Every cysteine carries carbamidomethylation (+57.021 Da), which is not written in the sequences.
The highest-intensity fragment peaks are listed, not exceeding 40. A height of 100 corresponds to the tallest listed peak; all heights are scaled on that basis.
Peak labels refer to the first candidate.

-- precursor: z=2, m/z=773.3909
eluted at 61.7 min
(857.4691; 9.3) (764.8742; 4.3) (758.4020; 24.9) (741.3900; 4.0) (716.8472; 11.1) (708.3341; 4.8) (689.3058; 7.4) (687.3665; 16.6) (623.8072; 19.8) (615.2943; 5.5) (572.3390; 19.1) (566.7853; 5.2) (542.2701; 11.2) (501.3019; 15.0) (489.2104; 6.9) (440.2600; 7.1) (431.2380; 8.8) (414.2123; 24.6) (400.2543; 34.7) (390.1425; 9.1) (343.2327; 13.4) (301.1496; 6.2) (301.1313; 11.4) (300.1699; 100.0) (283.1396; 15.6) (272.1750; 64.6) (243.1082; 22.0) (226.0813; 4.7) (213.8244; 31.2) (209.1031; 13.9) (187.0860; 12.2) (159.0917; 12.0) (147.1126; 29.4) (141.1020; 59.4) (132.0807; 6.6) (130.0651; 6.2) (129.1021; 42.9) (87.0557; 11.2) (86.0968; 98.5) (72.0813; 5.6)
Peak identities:
- 147.1126: y1
- 343.2327: y3
- 400.2543: y4
- 501.3019: y5
- 572.3390: y6
- 687.3665: y7
- 758.4020: y8
- 857.4691: y9
- 566.7853: y11(2+)
- 623.8072: y12(2+)
- 716.8472: y13(2+)
- 300.1699: b2
- 414.2123: b3
- 542.2701: b4
- 689.3058: b5
- 129.1021: y1-18
- 615.2943: y12-17(2+)
- 708.3341: y13-17(2+)
- 272.1750: a2
- 741.3900: parent-64(2+)
- 764.8742: parent-17(2+)
- 243.1082: int NQ
- 301.1313: int WN
- 390.1425: int NQM[Oxidation]
- 489.2104: int NQM[Oxidation]V
- 72.0813: immonium V
- 86.0968: immonium L/I
- 87.0557: immonium N
- 159.0917: immonium W
Suggested sequence: IWNQM[Oxidation]VADATGPVK (confidence 0.99)
Calculated mass: 1544.7657 Da | Error: +1.0 ppm | From protein: Argonaute (CNAG_04609, J9VW13) | Organism: Cryptococcus neoformans | Neutral mass: 1544.767 Da | Order not shown by the fragments: P12-V13

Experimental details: Sampled organism(s): Cryptococcus neoformans VNI. The sample: strain: clinical isolate 2807 (VNI); material: cytoplasmic protein extract of yeast cells; medium: minimal medium. Digestion protease: trypsin. Instrument: Q Exactive HF.